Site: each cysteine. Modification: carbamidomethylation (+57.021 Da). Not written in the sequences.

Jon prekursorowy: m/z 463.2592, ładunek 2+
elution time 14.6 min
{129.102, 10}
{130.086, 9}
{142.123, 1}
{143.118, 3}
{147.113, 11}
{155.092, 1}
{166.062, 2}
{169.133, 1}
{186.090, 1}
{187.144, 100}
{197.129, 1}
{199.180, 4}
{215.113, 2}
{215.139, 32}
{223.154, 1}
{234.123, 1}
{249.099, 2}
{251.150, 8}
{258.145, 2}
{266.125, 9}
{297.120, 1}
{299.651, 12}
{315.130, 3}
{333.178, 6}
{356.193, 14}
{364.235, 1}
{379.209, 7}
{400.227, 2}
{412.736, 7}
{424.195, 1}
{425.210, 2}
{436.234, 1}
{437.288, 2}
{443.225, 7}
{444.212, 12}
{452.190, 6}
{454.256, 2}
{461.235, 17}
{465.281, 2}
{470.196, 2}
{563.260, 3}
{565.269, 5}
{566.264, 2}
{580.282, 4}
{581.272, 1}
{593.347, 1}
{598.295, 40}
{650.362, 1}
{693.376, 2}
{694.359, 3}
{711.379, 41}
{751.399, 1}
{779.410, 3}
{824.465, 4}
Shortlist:
  TLIHQGEK	99%
Formula: C40H68N12O13
Monoisotopic mass: 924.5029 Da
Mass error: +1.0 ppm
Bond coverage: 7 of 7
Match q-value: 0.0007
Measured neutral mass: 924.504 Da
Specificity: one end was not made by the enzyme
Assigned peaks: y1-H2O = 129.102, y1-NH3 = 130.086, y1 = 147.113, int. QG = 186.090, a2 = 187.144, b2-H2O = 197.129, b2 = 215.139, int. IH-CO = 223.154, int. IH = 251.150, y2-H2O = 258.145, int. HQ = 266.125, int. QGE-H2O = 297.120, y5^2 = 299.651, int. QGE = 315.130, y3 = 333.178, y6^2 = 356.193, int. LIH = 364.235, int. IHQ = 379.209, y7^2 = 412.736, int. IHQG = 436.234, a4 = 437.288, y4-H2O = 443.225, y4-NH3 = 444.212, int. HQGE = 452.190, precursor-H2O^2 = 454.256, y4 = 461.235, b4 = 465.281, y5-H2O = 580.282, y5-NH3 = 581.272, b5 = 593.347, y5 = 598.295, b6 = 650.362, y6-H2O = 693.376, y6-NH3 = 694.359, y6 = 711.379, b7 = 779.410, y7 = 824.465

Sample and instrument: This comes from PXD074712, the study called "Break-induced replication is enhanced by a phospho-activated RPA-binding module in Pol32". Species listed for the study: Escherichia coli and Saccharomyces cerevisiae. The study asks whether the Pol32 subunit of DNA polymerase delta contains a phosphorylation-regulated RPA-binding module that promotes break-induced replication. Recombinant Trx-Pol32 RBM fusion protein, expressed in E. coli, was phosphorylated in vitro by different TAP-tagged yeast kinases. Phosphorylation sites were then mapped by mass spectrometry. Experimental condition: material: recombinant Trx-Pol32 RBM (aa 248-264) fusion protein expressed in E. coli; treatment: in vitro kinase reaction with TAP-tagged Cka2. The peptides come from proteins digested with trypsin. Fragmentation was carried out by HCD, with Orbitrap Exploris 480 as the instrument.